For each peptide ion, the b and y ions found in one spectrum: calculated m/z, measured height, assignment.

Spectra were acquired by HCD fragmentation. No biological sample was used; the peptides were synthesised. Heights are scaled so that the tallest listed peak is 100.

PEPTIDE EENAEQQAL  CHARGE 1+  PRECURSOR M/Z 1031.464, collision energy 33
132.102 = 23 (y1)
203.139 = 38 (y2)
259.092 = 49 (b2)
331.198 = 18 (y3)
373.135 = 89 (b3)
444.173 = 100 (b4)
459.256 = 14 (y4)
573.215 = 59 (b5)
701.274 = 29 (b6)
829.332 = 18 (b7)
900.369 = 9 (b8)

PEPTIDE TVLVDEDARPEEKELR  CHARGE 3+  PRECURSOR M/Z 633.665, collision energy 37
175.119 = 18 (y1)
201.123 = 59 (b2)
288.203 = 43 (y2)
314.207 = 12 (b3)
417.246 = 2 (y3)
450.743 = 3 (y7^2)
528.793 = 3 (y8^2)
545.341 = 10 (y4)
564.312 = 82 (y9^2)
613.307 = 2 (b11^2)
621.826 = 11 (y10^2)
657.345 = 1 (b6)
674.383 = 6 (y5)
677.828 = 5 (b12^2)
686.347 = 33 (y11^2)
743.860 = 52 (y12^2)
793.394 = 51 (y13^2)
803.426 = 1 (y6)
849.936 = 100 (y14^2)
899.471 = 2 (y15^2)
900.479 = 24 (y7)
1225.606 = 1 (b11)
1354.649 = 1 (b12)

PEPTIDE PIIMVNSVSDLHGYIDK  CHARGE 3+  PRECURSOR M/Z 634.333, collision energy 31
147.113 = 26 (y1)
211.144 = 100 (b2)
262.140 = 22 (y2)
324.228 = 41 (b3)
366.687 = 11 (y6^2)
375.224 = 9 (y3)
423.229 = 10 (y7^2)
455.269 = 14 (b4)
524.259 = 6 (y9^2)
538.287 = 5 (y4)
554.337 = 6 (b5)
573.793 = 6 (y10^2)
595.309 = 32 (y5)
617.309 = 16 (y11^2)
674.331 = 25 (y12^2)
723.865 = 30 (y13^2)
732.367 = 17 (y6)
755.412 = 7 (b7)
789.385 = 22 (y14^2)
845.452 = 15 (y7)
845.927 = 27 (y15^2)
902.469 = 14 (y16^2)
960.479 = 17 (y8)
1047.510 = 37 (y9)
1146.579 = 9 (y10)
1347.654 = 16 (y12)
1446.722 = 6 (y13)

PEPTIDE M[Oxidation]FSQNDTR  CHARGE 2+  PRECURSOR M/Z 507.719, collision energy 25
175.119 = 4 (y1)
276.167 = 57 (y2)
295.111 = 34 (b2)
360.667 = 3 (y6^2)
382.143 = 9 (b3)
391.194 = 7 (y3)
434.201 = 2 (y7^2)
505.237 = 19 (y4)
510.202 = 2 (b4)
624.245 = 2 (b5)
633.295 = 24 (y5)
720.327 = 100 (y6)
739.272 = 10 (b6)
867.396 = 16 (y7)

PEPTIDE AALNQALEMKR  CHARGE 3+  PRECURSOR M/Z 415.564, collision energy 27
143.081 = 40 (b2)
175.119 = 15 (y1)
217.631 = 3 (y3^2)
256.166 = 4 (b3)
282.152 = 1 (y4^2)
303.214 = 6 (y2)
338.694 = 5 (y5^2)
370.208 = 1 (b4)
374.213 = 9 (y6^2)
434.254 = 16 (y3)
438.242 = 19 (y7^2)
495.263 = 100 (y8^2)
498.267 = 4 (b5)
535.787 = 1 (b10^2)
551.805 = 84 (y9^2)
563.297 = 32 (y4)
569.304 = 2 (b6)
587.324 = 29 (y10^2)
676.381 = 35 (y5)
747.418 = 47 (y6)
875.477 = 15 (y7)
989.520 = 6 (y8)

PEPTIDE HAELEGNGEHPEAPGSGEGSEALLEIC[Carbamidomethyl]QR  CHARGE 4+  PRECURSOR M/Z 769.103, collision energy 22
175.119 = 11 (y1)
303.178 = 11 (y2)
409.713 = 11 (y6^2)
463.208 = 53 (y3)
466.255 = 11 (y7^2)
501.774 = 7 (y8^2)
538.238 = 4 (b16^3)
566.295 = 3 (y9^2)
576.292 = 51 (y4)
600.259 = 7 (b18^3)
619.266 = 14 (b19^3)
638.322 = 3 (y11^2)
648.277 = 17 (b20^3)
650.781 = 7 (b12^2)
686.300 = 39 (b13^2)
691.291 = 24 (b21^3)
705.335 = 100 (y5)
714.970 = 97 (b22^3)
731.354 = 8 (y13^2)
751.337 = 13 (b7)
752.665 = 53 (b23^3)
790.359 = 33 (b24^3)
806.853 = 9 (b16^2)
818.419 = 97 (y6)
833.374 = 14 (b25^3)
835.364 = 10 (b17^2)
899.885 = 21 (b18^2)
928.396 = 22 (b19^2)
931.503 = 27 (y7)
971.912 = 10 (b20^2)
1036.433 = 18 (b21^2)
1071.952 = 55 (b22^2)
1128.494 = 30 (b23^2)
1249.557 = 9 (b25^2)

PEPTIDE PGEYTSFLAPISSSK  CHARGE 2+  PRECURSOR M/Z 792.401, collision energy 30
147.113 = 42 (y1)
155.081 = 47 (b2)
234.145 = 11 (y2)
284.124 = 96 (b3)
321.177 = 15 (y3)
408.209 = 35 (y4)
447.187 = 36 (b4)
521.293 = 7 (y5)
548.235 = 17 (b5)
618.346 = 100 (y6)
689.383 = 61 (y7)
802.467 = 38 (y8)
895.420 = 15 (b8)
949.535 = 29 (y9)
966.457 = 24 (b9)
1036.567 = 48 (y10)
1137.615 = 49 (y11)
1300.678 = 29 (y12)
1486.742 = 19 (y14)

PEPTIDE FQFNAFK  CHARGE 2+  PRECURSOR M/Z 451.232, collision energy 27
147.113 = 8 (y1)
276.134 = 30 (b2)
294.181 = 13 (y2)
365.218 = 8 (y3)
377.698 = 3 (y6^2)
423.203 = 2 (b3)
479.261 = 11 (y4)
537.246 = 1 (b4)
608.283 = 3 (b5)
626.330 = 100 (y5)
754.388 = 23 (y6)

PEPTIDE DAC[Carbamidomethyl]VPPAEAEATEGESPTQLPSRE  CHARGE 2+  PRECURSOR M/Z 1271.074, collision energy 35
187.071 = 7 (b2)
347.102 = 47 (b3)
446.170 = 2 (b4)
488.246 = 43 (y4)
601.330 = 11 (y5)
729.389 = 4 (y6)
840.356 = 2 (b8)
927.489 = 14 (y8)
999.966 = 4 (y19^2)
1014.521 = 15 (y9)
1048.493 = 100 (y20^2)
1143.564 = 4 (y10)
1200.585 = 13 (y11)
1329.628 = 4 (y12)
1430.676 = 7 (y13)
1501.713 = 4 (y14)

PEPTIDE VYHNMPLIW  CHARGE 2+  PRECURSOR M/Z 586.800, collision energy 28
205.097 = 100 (y1)
318.181 = 29 (y2)
371.671 = 14 (b6^2)
400.198 = 7 (b3)
428.213 = 7 (b7^2)
484.755 = 4 (b8^2)
514.241 = 14 (b4)
528.318 = 5 (y4)
645.281 = 57 (b5)
742.334 = 7 (b6)
855.418 = 96 (b7)
968.502 = 83 (b8)

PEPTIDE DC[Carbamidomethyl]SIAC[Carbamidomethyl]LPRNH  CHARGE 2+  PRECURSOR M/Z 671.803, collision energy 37
156.077 = 100 (y1)
270.120 = 7 (y2)
276.065 = 33 (b2)
363.097 = 34 (b3)
426.221 = 5 (y3)
434.216 = 4 (y7^2)
523.274 = 62 (y4)
534.274 = 2 (y9^2)
547.218 = 4 (b5)
614.290 = 2 (y10^2)
636.358 = 19 (y5)
796.388 = 50 (y6)
867.425 = 86 (y7)
980.509 = 17 (y8)
1067.542 = 23 (y9)
1187.530 = 2 (b10)

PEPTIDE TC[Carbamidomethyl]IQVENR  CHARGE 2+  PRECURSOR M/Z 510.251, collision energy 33
175.119 = 32 (y1)
262.086 = 80 (b2)
289.162 = 19 (y2)
375.170 = 14 (b3)
418.204 = 26 (y3)
459.727 = 6 (y7^2)
517.273 = 43 (y4)
602.297 = 6 (b5)
645.331 = 83 (y5)
758.416 = 100 (y6)

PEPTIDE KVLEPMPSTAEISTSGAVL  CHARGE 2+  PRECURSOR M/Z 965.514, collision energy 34
132.102 = 6 (y1)
228.171 = 6 (b2)
231.170 = 44 (y2)
341.255 = 19 (b3)
446.261 = 3 (y5)
470.297 = 71 (b4)
492.265 = 7 (b9^2)
527.784 = 16 (b10^2)
547.309 = 3 (y6)
567.350 = 5 (b5)
592.305 = 70 (b11^2)
634.341 = 3 (y7)
648.847 = 33 (b12^2)
692.363 = 25 (b13^2)
698.391 = 72 (b6)
742.887 = 4 (b14^2)
795.443 = 4 (b7)
814.914 = 5 (b16^2)
850.432 = 6 (b17^2)
882.475 = 10 (b8)
947.504 = 3 (y10)
983.523 = 17 (b9)
1054.560 = 22 (b10)
1183.603 = 100 (b11)
1296.687 = 43 (b12)
1383.719 = 12 (b13)

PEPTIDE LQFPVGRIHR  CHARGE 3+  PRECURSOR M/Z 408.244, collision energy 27
175.119 = 8 (y1)
242.150 = 13 (b2)
312.178 = 1 (y2)
319.696 = 1 (y5^2)
369.230 = 1 (y6^2)
389.218 = 1 (b3)
417.756 = 32 (y7^2)
425.262 = 1 (y3)
491.291 = 100 (y8^2)
555.320 = 33 (y9^2)
638.385 = 1 (y5)
737.453 = 1 (y6)
834.506 = 1 (y7)